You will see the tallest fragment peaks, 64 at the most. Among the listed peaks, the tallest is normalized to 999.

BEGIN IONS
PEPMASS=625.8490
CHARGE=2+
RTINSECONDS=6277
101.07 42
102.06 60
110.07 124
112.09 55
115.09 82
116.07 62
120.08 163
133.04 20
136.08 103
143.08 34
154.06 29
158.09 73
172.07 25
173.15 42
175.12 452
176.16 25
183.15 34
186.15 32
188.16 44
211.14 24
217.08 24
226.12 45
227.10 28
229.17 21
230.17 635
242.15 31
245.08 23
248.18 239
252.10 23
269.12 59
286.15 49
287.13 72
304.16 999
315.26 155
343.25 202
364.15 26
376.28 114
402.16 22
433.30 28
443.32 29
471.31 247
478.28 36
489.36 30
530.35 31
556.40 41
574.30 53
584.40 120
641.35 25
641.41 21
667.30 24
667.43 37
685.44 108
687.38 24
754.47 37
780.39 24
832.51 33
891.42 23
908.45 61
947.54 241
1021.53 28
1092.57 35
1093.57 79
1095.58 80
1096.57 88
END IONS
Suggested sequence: [TMT6plex]-IQLTFDER (firm, 99%)
Molecular formula: C53[13C]4H92N13[15N]O17
Monoisotopic mass: 1249.6869 Da
Cleavages seen: 7 of 7
From protein: Platelet-derived growth factor C (Pdgfc, Q8CI19)
Position in protein: 86-93
Species: Mus musculus
Precursor neutral mass: 1249.683 Da
Matched peaks: 175.12: y_1; 304.16: y_2; 667.30: y_5; 780.39: y_6; 908.45: y_7; 343.25: b_1; 471.31: b_2; 584.40: b_3; 685.44: b_4; 832.51: b_5; 947.54: b_6; 158.09: y_1-NH3; 286.15: y_2-H2O; 287.13: y_2-NH3; 402.16: y_3-NH3; 891.42: y_7-NH3; 667.43: b_4-H2O; 315.26: a_1; 443.32: a_2; 556.40: a_3; 217.08: int DE-CO; 242.15: int QL; 245.08: int DE; 364.15: int TFD; 101.07: imm. Q; 102.06: imm. E; 112.09: imm. R-NH3; 120.08: imm. F; 230.17: intact tag

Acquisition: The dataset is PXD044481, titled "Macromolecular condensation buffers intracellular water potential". Sample: Mus musculus. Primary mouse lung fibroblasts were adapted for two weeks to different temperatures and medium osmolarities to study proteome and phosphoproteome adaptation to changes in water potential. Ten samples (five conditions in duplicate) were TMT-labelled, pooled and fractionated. Proteins were digested with trypsin. The measurements used Q Exactive as the mass spectrometer and HCD for fragmentation.